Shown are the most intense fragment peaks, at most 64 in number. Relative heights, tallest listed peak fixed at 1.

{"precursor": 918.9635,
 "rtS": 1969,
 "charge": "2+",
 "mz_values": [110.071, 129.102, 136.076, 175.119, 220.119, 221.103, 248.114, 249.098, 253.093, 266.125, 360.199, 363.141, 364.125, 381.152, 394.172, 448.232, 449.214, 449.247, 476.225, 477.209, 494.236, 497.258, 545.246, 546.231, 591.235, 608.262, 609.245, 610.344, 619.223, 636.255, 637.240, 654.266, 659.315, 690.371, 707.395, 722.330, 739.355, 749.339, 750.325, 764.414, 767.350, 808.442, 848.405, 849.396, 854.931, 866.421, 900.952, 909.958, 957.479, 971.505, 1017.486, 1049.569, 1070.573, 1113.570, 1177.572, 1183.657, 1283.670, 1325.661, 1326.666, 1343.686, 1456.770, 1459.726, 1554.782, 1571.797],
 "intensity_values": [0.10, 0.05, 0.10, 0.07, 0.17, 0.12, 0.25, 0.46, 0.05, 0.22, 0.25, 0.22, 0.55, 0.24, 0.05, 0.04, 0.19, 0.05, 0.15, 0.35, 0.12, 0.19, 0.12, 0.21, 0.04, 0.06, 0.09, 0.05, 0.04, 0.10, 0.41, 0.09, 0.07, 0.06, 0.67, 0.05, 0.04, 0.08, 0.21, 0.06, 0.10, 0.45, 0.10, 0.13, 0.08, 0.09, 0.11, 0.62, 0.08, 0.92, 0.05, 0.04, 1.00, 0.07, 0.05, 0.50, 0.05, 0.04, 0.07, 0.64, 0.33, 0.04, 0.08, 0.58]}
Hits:
1) QHDLC[Carbamidomethyl]IVYTPLHGAGR	confident, 99%
Mass error: +1.3 ppm
Bond coverage: 13 of 15
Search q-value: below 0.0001
Order not shown by the fragments: G13-G15
Annotated peaks: [(175.12, "y1 +R"), (360.20, "y4 +GAG"), (497.26, "y5 +H"), (610.34, "y6 +L"), (707.40, "y7 +P"), (808.44, "y8 +T"), (971.51, "y9 +Y"), (1070.57, "y10 +V"), (1183.66, "y11 +I"), (1343.69, "y12 +C[Carbamidomethyl]"), (1456.77, "y13 +L"), (1571.80, "y14 +D"), (854.93, "y15^2 +H"), (266.13, "b2 +QH"), (381.15, "b3 +D"), (494.24, "b4 +L"), (654.27, "b5 +C[Carbamidomethyl]"), (767.35, "b6 +I"), (866.42, "b7 +V"), (690.37, "y7-NH3"), (1326.67, "y12-NH3"), (1554.78, "y14-NH3"), (248.11, "b2-H2O"), (249.10, "b2-NH3"), (363.14, "b3-H2O"), (364.13, "b3-NH3"), (476.23, "b4-H2O"), (477.21, "b4-NH3"), (636.26, "b5-H2O"), (637.24, "b5-NH3"), (749.34, "b6-H2O"), (750.33, "b6-NH3"), (848.41, "b7-H2O"), (849.40, "b7-NH3"), (1459.73, "b12-H2O"), (739.36, "a6"), (909.96, "precursor-H2O^2"), (253.09, "int HD"), (449.25, "int TPLH"), (110.07, "immonium H"), (136.08, "immonium Y")]

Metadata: Sample organism: Prevotella intermedia ATCC 25611 = DSM 20706. Recorded for this sample: strain: ATCC 25611. For digestion, trypsin was used. Mass spectrometer: Orbitrap Fusion Lumos.